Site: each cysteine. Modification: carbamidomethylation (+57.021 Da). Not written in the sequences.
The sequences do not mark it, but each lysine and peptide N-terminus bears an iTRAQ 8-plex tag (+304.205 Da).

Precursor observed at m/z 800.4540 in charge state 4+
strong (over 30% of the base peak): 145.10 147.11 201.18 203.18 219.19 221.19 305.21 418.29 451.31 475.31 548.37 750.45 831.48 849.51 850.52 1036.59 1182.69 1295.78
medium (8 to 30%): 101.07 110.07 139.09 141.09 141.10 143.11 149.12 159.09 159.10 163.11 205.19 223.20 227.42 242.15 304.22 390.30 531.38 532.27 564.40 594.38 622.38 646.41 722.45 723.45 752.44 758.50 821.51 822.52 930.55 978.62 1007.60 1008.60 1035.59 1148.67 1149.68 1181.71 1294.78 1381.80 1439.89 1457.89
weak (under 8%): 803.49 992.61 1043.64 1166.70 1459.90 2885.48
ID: LIDGQVIQLEDGSAAYVQHVPIPK
Match confidence: 0.90
PTMs: only the fixed ones
Error: -1.3 ppm
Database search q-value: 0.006
Order not shown by the fragments: G4-Q5, Q8-V20, P21-I22
Identified fragments:
mz,ion
101.07,immonium Q
110.07,immonium H
305.21,cleaved tag
390.30,a1
418.29,b1
451.31,y1
531.38,b2
548.37,y2
646.41,b3
758.50,y4
803.49,a5
831.48,b5
930.55,b6
1043.64,b7

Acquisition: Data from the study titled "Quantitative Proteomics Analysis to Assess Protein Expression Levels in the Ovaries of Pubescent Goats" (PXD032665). Derived from Capra hircus. Cleaved with trypsin. Acquisition instrument: Q Exactive HF.